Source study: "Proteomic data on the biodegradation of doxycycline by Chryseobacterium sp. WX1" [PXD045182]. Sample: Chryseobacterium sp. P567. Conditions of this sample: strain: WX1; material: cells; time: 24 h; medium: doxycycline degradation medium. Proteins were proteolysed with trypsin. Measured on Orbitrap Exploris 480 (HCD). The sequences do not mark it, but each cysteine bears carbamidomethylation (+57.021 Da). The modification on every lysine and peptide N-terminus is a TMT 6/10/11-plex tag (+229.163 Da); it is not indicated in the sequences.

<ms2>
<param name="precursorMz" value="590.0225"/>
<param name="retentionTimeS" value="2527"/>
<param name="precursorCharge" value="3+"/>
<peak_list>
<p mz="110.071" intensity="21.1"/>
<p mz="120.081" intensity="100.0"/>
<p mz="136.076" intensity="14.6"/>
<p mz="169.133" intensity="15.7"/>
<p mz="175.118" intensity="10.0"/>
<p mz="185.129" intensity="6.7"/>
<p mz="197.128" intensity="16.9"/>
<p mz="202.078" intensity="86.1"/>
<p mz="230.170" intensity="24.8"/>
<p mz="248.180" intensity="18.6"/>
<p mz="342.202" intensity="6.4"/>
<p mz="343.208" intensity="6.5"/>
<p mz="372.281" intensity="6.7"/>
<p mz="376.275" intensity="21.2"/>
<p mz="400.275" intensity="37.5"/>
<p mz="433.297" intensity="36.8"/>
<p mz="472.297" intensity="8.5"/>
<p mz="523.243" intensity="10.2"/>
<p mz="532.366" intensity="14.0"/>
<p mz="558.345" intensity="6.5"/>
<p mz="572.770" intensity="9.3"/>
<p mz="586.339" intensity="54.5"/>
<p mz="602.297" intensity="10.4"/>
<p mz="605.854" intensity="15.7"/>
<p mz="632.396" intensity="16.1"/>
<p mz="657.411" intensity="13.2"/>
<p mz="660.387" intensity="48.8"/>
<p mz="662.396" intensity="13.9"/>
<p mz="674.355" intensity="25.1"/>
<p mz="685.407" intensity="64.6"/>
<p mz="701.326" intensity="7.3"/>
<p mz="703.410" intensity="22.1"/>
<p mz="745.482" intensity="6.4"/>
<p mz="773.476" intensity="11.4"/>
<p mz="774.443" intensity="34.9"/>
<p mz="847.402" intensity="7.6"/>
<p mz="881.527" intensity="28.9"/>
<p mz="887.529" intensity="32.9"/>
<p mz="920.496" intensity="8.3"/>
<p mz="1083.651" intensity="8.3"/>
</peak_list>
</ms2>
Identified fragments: 175.118 -> y1 +R, 703.410 -> y6, 774.443 -> y7 +A, 887.529 -> y8 +I, 1083.651 -> y10 +PV, 472.297 -> b2 +EL, 586.339 -> b3 +N, 685.407 -> b4 +V, 881.527 -> b6 +PV, 558.345 -> a3, 657.411 -> a4, 230.170 -> intact tag
Likeliest peptide: ELNVPVIALSQLSR [almost certain, 99%]
Formula: C76[13C]4H139N20[15N]O23
Matched intensity: 34%
Bonds covered: 7 of 13